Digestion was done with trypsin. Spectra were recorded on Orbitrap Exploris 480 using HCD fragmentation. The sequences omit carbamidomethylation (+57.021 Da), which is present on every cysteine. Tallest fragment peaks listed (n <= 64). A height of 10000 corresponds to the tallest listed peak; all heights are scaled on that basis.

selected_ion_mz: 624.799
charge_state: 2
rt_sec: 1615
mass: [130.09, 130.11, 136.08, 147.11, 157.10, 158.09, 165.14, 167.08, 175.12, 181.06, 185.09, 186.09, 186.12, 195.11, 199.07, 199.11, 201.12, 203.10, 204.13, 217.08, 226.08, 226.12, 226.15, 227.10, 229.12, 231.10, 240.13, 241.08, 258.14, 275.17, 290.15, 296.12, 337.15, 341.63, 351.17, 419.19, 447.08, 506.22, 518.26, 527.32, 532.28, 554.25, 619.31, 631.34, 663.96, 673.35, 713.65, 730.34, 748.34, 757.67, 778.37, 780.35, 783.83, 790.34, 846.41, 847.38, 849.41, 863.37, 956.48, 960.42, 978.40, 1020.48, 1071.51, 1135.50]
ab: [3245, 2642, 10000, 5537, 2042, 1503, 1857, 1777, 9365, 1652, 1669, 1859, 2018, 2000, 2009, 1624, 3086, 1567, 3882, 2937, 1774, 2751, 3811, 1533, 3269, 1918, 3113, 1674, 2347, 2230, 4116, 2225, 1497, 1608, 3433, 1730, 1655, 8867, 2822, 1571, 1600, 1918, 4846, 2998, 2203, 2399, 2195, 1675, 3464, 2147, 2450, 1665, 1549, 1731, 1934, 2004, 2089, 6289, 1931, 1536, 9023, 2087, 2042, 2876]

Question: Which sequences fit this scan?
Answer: IDGNAM(+15.99)IQDQK (prob. 0.99)

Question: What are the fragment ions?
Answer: 130.09 y1-NH3+ | 147.11 y1+ | 201.12 a2+ | 229.12 b2+ | 258.14 a3+ | 275.17 y2+ | 518.26 y4+ | 554.25 b6-CH4SO+ | 631.34 y5+ | 778.37 y6+ | 849.41 y7+ | 956.48 y9-CH4SO+ | 1020.48 y9+ | 1071.51 y10-CH4SO+ | 1135.50 y10+

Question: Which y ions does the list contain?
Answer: y1, y2, y4, y5, y6, y7, y9 and y10.

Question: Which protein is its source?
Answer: Sodium/calcium exchanger regulatory protein 1 (C4N147, Doryteuthis pealeii), residues 87 to 97.